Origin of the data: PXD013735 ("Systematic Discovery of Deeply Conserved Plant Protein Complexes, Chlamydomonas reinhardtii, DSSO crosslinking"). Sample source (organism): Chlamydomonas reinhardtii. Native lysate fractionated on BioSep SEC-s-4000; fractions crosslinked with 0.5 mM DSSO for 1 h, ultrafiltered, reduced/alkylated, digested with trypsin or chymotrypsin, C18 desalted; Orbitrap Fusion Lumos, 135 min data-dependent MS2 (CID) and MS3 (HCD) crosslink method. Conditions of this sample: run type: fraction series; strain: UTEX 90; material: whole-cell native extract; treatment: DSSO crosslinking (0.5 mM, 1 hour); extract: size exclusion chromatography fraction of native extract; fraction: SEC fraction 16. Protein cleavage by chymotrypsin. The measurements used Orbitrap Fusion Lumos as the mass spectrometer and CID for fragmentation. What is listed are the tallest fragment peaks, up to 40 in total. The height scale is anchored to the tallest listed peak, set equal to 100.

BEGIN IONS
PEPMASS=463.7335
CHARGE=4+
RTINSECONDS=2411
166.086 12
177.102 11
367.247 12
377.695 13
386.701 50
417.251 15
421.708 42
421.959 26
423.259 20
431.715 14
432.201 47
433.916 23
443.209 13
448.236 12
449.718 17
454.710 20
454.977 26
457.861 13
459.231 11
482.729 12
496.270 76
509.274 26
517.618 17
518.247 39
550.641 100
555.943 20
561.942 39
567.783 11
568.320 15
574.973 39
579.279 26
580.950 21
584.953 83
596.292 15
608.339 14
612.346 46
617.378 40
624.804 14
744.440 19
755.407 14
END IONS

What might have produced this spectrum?
VSRFNGGVAPDHSKSFF
Assignment confidence: 0.99

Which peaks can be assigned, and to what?
584.953 is y16+++, 518.247 is y9++, 555.943 is y15+++, 596.292 is y11++, 624.804 is y12++, 482.729 is y8++, 166.086 is y1+, 567.783 is y10++, 459.231 is prec-H2O++++

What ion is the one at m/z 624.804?
Peak m/z 624.804 -> y12++: the last 12 residues (GGVAPDHSKSFF), charge 2+.

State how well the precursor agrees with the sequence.
That is an error of -0.8 ppm, since the calculated m/z is 463.7339.